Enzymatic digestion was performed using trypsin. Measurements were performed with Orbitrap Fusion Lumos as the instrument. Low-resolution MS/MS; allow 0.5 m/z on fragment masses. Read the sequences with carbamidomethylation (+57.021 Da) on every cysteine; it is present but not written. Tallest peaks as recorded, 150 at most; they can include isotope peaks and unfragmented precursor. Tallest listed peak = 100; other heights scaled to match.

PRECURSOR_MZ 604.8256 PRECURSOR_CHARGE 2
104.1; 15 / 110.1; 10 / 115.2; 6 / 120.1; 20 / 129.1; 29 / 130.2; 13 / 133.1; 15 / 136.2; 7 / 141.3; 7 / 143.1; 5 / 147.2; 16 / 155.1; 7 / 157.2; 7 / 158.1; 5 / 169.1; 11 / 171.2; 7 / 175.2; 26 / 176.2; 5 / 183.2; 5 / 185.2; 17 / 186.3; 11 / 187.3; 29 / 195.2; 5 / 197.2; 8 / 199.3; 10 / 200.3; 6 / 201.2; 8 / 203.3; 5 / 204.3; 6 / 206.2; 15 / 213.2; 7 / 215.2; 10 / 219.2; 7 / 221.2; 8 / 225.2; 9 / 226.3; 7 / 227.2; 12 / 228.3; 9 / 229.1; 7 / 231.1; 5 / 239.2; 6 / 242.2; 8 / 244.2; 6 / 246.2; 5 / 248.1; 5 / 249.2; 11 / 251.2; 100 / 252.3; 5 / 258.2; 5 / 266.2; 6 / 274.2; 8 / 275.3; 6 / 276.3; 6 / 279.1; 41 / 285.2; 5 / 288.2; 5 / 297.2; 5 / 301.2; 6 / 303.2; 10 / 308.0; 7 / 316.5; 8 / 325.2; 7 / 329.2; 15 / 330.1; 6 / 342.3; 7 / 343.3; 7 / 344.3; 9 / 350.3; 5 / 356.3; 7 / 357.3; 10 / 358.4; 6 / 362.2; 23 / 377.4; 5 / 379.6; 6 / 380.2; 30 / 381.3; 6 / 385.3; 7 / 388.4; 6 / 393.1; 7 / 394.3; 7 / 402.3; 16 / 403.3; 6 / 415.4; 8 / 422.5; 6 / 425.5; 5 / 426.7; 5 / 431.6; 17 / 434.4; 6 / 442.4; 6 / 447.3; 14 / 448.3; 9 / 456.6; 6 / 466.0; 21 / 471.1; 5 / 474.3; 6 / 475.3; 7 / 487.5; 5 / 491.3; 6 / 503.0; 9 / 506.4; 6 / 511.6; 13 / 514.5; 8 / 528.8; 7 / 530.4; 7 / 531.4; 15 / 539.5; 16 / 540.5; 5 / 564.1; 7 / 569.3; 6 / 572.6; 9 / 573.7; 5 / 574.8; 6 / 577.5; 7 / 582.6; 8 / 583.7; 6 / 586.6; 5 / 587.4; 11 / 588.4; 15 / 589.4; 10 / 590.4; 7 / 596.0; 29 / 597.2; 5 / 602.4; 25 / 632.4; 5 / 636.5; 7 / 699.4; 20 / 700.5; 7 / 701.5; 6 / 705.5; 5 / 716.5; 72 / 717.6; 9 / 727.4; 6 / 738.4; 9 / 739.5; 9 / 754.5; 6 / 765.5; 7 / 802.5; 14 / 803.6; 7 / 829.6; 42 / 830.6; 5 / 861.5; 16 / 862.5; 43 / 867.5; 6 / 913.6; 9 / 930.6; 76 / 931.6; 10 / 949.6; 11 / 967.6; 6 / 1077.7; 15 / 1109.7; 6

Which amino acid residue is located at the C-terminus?
Lysine (K).

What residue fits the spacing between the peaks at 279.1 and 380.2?
The peaks are 101.1 apart, matching threonine (T) with residue mass 101.0.

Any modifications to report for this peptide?
No modification to report.

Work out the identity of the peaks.
147.2 [y1]; 303.2 [y2]; 402.3 [y3]; 531.4 [y4]; 602.4 [y5]; 716.5 [y6]; 829.6 [y7]; 415.4 [y7++]; 930.6 [y8]; 466.0 [y8++]; 1077.7 [y9]; 539.5 [y9++]; 279.1 [b2]; 380.2 [b3]; 129.1 [y1-H2O]; 285.2 [y2-H2O]; 385.3 [y3-NH3]; 699.4 [y6-NH3]; 913.6 [y8-NH3]; 362.2 [b3-H2O]; 475.3 [b4-H2O]; 251.2 [a2]; 596.0 [prec-H2O++]; 120.1 [F immonium]; 381.3 [b3 iso1]; 403.3 [y3 iso1]; 700.5 [y6-NH3 iso1]; 717.6 [y6 iso1]; 830.6 [y7 iso1]; 931.6 [y8 iso1]

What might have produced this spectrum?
{"MFTINAEVRK": "99%"}